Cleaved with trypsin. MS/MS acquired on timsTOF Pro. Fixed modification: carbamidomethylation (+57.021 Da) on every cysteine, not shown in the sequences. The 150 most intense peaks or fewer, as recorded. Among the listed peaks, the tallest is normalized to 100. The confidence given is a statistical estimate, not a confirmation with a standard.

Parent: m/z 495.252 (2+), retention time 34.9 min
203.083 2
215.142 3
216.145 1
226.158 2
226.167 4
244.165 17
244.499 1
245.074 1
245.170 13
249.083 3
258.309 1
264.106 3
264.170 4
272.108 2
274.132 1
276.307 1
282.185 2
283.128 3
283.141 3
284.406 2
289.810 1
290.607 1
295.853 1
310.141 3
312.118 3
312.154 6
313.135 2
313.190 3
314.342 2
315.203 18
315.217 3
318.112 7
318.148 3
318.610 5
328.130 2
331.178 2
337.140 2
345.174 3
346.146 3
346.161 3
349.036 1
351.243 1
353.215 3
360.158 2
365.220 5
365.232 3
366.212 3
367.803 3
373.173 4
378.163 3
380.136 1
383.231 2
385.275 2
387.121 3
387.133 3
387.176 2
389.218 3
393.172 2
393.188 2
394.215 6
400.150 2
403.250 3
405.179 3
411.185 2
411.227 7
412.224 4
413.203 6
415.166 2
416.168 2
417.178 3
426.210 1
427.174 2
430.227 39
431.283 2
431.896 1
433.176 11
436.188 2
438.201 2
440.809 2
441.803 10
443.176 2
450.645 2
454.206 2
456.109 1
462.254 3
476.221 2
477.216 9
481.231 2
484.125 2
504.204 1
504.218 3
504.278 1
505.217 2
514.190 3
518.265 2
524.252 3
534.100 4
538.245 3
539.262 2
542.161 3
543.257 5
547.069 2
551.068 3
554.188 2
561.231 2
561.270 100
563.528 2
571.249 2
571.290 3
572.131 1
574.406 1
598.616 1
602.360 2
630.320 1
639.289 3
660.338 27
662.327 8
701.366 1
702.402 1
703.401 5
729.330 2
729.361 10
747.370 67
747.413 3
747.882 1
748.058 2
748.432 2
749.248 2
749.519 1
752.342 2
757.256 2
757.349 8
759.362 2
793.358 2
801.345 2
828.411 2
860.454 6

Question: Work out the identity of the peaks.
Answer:
244.165: y2 +PK
315.203: y3 +A
430.227: y4 +D
561.270: y5 +M
660.338: y6 +V
747.370: y7 +S
860.454: y8 +L
413.203: y4-17
543.257: y5-18
729.361: y7-18
312.154: b3-18
411.227: b4-18
215.142: a2
318.112: int. MDA
318.148: int. SVM
415.166: int. MDAP
417.178: int. VMDA
433.176: int. SVMD
216.145: a2 M+1

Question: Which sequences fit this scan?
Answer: ELSVMDAPK
Assignment confidence: near certain

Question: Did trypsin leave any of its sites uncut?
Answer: No missed sites.

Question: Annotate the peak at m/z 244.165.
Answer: The peak at m/z 244.165 belongs to y2, i.e. the last 2 residues (PK), charge 1+.

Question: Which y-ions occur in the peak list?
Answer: y2, y3, y4, y5, y6, y7 and y8.